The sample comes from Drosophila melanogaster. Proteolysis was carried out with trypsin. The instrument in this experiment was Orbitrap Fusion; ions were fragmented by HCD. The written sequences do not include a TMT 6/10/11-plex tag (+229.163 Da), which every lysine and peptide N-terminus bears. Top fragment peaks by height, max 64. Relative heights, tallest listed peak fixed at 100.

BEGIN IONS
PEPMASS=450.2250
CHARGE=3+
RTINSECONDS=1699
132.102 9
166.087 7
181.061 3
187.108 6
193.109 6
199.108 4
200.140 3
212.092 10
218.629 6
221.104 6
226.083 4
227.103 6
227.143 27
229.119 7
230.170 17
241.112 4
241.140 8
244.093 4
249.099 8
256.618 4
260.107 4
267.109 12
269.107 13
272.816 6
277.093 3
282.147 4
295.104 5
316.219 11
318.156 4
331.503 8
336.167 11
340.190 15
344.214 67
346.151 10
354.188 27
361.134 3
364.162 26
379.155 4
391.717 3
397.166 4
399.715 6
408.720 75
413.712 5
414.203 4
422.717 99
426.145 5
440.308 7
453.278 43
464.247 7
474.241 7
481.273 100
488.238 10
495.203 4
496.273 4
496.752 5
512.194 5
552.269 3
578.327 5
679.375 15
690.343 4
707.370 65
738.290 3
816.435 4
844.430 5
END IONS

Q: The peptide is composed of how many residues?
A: Residues: 9.

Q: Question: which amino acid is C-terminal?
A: Leucine or isoleucine (L/I)

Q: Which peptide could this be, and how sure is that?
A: NHPEHMQNL
Estimated probability: 99%

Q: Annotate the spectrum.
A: 132.102 (y1) | 199.108 (internal PE-CO) | 227.103 (internal PE) | 229.119 (y2-NH3) | 230.170 (intact tag) | 241.112 (internal HM-CO) | 241.140 (b2^2) | 249.099 (internal EH-H2O) | 260.107 (internal MQ) | 267.109 (internal EH) | 269.107 (internal HM) | 316.219 (a1) | 344.214 (b1) | 346.151 (internal HPE-H2O) | 354.188 (b4^2) | 364.162 (internal HPE) | 397.166 (internal HMQ) | 413.712 (b5-H2O^2) | 414.203 (b5-NH3^2) | 422.717 (b5^2) | 453.278 (a2) | 464.247 (b2-NH3) | 481.273 (b2) | 488.238 (b6^2) | 495.203 (internal PEHM) | 552.269 (b7^2) | 578.327 (b3) | 679.375 (a4) | 690.343 (b4-NH3) | 707.370 (b4) | 816.435 (a5) | 844.430 (b5)